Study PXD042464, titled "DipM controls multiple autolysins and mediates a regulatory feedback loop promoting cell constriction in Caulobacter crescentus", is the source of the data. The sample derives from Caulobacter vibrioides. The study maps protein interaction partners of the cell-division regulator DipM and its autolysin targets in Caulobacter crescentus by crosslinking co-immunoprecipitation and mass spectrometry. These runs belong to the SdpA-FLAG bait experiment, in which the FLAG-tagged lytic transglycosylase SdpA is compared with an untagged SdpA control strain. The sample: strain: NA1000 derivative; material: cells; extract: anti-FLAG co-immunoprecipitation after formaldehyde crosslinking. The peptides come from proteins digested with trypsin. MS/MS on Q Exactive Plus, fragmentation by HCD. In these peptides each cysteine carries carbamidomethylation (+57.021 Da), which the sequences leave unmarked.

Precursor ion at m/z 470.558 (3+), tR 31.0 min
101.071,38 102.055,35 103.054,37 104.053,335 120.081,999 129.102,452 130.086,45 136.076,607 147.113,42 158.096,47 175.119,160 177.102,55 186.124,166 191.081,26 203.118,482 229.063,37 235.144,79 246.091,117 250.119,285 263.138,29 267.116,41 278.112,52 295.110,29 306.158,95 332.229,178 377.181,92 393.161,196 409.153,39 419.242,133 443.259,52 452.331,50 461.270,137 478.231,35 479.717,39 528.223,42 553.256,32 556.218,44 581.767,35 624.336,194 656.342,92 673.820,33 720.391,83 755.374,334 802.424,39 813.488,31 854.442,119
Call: FMNYVMYEGKK [almost certain, 99%]
Modified residues: none; Formula: C65H96N14O17S2; Monoisotopic mass: 1408.6519 Da; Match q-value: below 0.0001; Source protein: Small ribosomal subunit protein uS7 (rpsG, B8H415); Protein's organism: Caulobacter vibrioides; Neutral mass: 1408.652 Da; Residues whose order the peaks leave open: F1-N3, G9-K10
Ions assigned: 120.081 is F immonium; 136.076 is Y immonium; 129.102 is y1-H2O; 104.053 is M immonium; 755.374 is y6; 250.119 is int. NY-CO; 393.161 is b3; 624.336 is y5; 332.229 is y3; 186.124 is int. GK; 461.270 is y4; 854.442 is y7; 246.091 is int. MN; 377.181 is int. NYV; 235.144 is int. YV-CO; 278.112 is int. NY; 443.259 is y4-H2O; 130.086 is y1-NH3; 556.218 is b4; 528.223 is a4; 147.113 is y1; 267.116 is int. MY-CO; 409.153 is int. MNY; 102.055 is E immonium; 478.231 is int. YEGK; 295.110 is int. MY; 263.138 is int. YV